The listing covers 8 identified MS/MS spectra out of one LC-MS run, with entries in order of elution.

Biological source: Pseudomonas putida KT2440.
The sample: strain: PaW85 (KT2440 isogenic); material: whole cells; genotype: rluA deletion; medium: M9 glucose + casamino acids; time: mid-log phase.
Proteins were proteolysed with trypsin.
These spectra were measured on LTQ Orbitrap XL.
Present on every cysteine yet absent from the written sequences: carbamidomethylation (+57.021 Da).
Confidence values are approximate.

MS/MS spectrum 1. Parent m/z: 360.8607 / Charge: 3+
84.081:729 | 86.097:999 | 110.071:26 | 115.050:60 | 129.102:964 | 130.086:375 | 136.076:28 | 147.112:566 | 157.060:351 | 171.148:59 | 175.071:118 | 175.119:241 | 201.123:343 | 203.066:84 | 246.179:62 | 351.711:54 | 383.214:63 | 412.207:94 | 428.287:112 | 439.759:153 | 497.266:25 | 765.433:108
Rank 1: SDINNKYVK
Confidence in the match: 0.99
Precursor error: -0.8 ppm
Ion assignments:
| m/z | ion |
|---|---|
| 147.11 | y(1) |
| 246.18 | y(2) |
| 765.43 | y(6) |
| 383.21 | y(6)++ |
| 439.76 | y(7)++ |
| 497.27 | y(8)++ |
| 203.07 | b(2) |
| 129.10 | y(1)-H2O |
| 130.09 | y(1)-NH3 |
| 175.07 | a(2) |
| 84.08 | immonium K-NH3 |
| 86.10 | immonium L/I |
| 136.08 | immonium Y |

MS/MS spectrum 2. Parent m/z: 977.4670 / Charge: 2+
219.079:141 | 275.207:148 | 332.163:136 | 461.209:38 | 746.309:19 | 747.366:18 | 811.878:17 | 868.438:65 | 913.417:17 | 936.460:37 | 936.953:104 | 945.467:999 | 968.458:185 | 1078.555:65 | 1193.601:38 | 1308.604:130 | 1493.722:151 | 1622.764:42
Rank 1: M[Oxidation]ALEGKDDNEMGTTAVKK
Confidence in the match: 0.90
Precursor error: +0.6 ppm
Ion assignments:
| m/z | ion |
|---|---|
| 275.21 | y(2) |
| 1078.56 | y(10) |
| 1308.60 | y(12) |
| 1493.72 | y(14) |
| 747.37 | y(14)++ |
| 1622.76 | y(15) |
| 219.08 | b(2) |
| 332.16 | b(3) |
| 461.21 | b(4) |
| 746.31 | b(14)-H2O++ |
| 945.47 | p-CH4SO++ |
| 968.46 | p-H2O++ |

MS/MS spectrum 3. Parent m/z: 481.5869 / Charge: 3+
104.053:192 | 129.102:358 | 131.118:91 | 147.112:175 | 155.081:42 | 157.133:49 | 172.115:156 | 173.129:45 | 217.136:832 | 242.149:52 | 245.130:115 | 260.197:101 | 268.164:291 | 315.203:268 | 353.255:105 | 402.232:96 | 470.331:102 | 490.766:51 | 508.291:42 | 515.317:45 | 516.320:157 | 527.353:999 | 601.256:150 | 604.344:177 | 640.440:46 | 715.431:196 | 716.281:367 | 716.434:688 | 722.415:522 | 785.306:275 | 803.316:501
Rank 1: EREADDSIGPLIK
Confidence in the match: 0.99
Precursor error: -1.7 ppm
Ion assignments:
| m/z | ion |
|---|---|
| 147.11 | y(1) |
| 260.20 | y(2) |
| 470.33 | y(4) |
| 527.35 | y(5) |
| 640.44 | y(6) |
| 601.26 | b(5) |
| 716.28 | b(6) |
| 803.32 | b(7) |
| 129.10 | y(1)-H2O |
| 785.31 | b(7)-H2O |
| 268.16 | int(IGP) |

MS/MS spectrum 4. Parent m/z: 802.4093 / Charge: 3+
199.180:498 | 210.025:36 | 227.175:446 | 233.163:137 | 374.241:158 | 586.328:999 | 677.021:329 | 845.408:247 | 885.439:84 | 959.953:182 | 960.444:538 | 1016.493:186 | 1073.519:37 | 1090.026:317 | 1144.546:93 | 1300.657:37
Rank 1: LLFINTEHHGVALDGSDPQSVR
Confidence in the match: 0.90
Precursor error: -3.1 ppm
Ion assignments:
| m/z | ion |
|---|---|
| 586.33 | y(5) |
| 845.41 | y(8) |
| 960.44 | y(9) |
| 1073.52 | y(10) |
| 1144.55 | y(11) |
| 1300.66 | y(13) |
| 959.95 | y(18)++ |
| 1016.49 | y(19)++ |
| 1090.03 | y(20)++ |
| 227.18 | b(2) |
| 374.24 | b(3) |
| 199.18 | a(2) |

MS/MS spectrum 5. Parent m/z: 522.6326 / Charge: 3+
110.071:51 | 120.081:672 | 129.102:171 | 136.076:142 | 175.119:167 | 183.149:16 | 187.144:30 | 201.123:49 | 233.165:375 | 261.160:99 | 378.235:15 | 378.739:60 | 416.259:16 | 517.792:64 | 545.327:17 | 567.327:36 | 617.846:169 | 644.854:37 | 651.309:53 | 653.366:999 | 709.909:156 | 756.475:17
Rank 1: FLATVGYRLEQIR
Confidence in the match: 0.99
Precursor error: +2.2 ppm
Ion assignments:
| m/z | ion |
|---|---|
| 175.12 | y(1) |
| 416.26 | y(3) |
| 517.79 | y(8)++ |
| 567.33 | y(9)++ |
| 617.85 | y(10)++ |
| 653.37 | y(11)++ |
| 709.91 | y(12)++ |
| 261.16 | b(2) |
| 644.85 | y(11)-NH3++ |
| 233.17 | a(2) |
| 201.12 | int(TV) |
| 120.08 | immonium F |
| 136.08 | immonium Y |

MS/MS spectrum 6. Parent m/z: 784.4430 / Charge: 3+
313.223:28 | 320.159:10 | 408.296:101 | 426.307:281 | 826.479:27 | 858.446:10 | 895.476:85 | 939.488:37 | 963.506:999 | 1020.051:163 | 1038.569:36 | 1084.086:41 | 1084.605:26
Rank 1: ALKLPLYTQRPEDLAEQLPR
Confidence in the match: 0.90
Precursor error: +2.7 ppm
Ion assignments:
| m/z | ion |
|---|---|
| 826.48 | y(7) |
| 858.45 | y(14)++ |
| 963.51 | y(16)++ |
| 1020.05 | y(17)++ |
| 1084.09 | y(18)++ |
| 313.22 | b(3) |
| 426.31 | b(4) |
| 408.30 | b(4)-H2O |

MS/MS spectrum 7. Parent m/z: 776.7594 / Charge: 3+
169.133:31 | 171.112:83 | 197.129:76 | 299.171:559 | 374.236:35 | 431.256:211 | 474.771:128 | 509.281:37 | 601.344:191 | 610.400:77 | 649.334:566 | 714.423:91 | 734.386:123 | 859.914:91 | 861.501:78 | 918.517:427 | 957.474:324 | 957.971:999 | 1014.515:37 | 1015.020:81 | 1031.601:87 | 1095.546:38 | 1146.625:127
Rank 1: RAILVGHNSSFDLGFLNAAVAR
Confidence in the match: 0.90
Precursor error: +2.8 ppm
Ion assignments:
| m/z | ion |
|---|---|
| 601.34 | y(6) |
| 714.42 | y(7) |
| 918.52 | y(9) |
| 1031.60 | y(10) |
| 1146.63 | y(11) |
| 610.40 | b(6) |
| 374.24 | b(7)++ |
| 861.50 | b(8) |
| 431.26 | b(8)++ |
| 474.77 | b(9)++ |
| 649.33 | b(12)++ |
| 734.39 | b(14)++ |
| 509.28 | b(10)-H2O++ |
| 171.11 | int(LG) |
| 299.17 | int(LNA) |

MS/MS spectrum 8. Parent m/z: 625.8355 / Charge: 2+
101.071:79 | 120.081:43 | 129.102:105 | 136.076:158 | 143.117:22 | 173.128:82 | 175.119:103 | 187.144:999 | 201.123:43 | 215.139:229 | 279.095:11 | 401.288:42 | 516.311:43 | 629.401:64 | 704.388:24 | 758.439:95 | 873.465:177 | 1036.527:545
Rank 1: TIYDELDLLR
Confidence in the match: 0.99
Precursor error: +0.8 ppm
Ion assignments:
| m/z | ion |
|---|---|
| 175.12 | y(1) |
| 401.29 | y(3) |
| 516.31 | y(4) |
| 629.40 | y(5) |
| 758.44 | y(6) |
| 873.47 | y(7) |
| 1036.53 | y(8) |
| 215.14 | b(2) |
| 187.14 | a(2) |
| 279.10 | int(YD) |
| 136.08 | immonium Y |